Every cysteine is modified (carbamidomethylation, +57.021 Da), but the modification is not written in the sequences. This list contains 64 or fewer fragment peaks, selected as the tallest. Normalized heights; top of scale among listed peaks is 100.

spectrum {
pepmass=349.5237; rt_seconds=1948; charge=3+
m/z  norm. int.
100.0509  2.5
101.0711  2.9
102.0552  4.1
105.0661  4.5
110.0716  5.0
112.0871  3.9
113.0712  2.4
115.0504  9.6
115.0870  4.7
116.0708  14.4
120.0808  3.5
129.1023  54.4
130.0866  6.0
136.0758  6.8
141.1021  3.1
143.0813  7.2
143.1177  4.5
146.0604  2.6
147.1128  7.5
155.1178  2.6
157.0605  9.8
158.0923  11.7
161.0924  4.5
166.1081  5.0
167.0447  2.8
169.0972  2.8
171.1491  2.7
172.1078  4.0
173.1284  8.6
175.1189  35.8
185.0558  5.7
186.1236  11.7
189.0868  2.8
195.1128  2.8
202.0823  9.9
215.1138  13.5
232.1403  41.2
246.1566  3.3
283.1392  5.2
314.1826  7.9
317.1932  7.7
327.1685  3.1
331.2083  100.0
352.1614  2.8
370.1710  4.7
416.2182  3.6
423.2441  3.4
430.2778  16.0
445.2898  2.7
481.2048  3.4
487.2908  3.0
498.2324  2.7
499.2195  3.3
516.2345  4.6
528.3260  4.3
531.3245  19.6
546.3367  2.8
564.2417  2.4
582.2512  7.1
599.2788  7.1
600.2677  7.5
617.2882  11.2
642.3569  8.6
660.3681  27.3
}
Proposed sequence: SNGKETVVGR (prob. 99%)
Modified residues: none | Formula: C42H75N15O16 | Monoisotopic mass: 1045.5516 Da | Precursor error: -2.2 ppm | Intensity explained: 60% | Bonds covered: 7 of 9 | Taxon: Homo sapiens
Labelled peaks: E immonium (102.0552), R-NH3 immonium (112.0871), y1-NH3+ (158.0923), y3++ (166.1081), y1+ (175.1189), b2-NH3+ (185.0558), GK internal (186.1236), b2+ (202.0823), y2-NH3+ (215.1138), y2+ (232.1403), y3-NH3+ (314.1826), y3+ (331.2083), b4-NH3+ (370.1710), y8++ (423.2441), y4+ (430.2778), b5-H2O+ (498.2324), b5-NH3+ (499.2195), y5+ (531.3245), b6-H2O+ (599.2788), b6-NH3+ (600.2677), b6+ (617.2882), y6-H2O+ (642.3569), y6+ (660.3681)

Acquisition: The material is from Homo sapiens. Digestion enzyme: trypsin. The peptide ions were fragmented by HCD.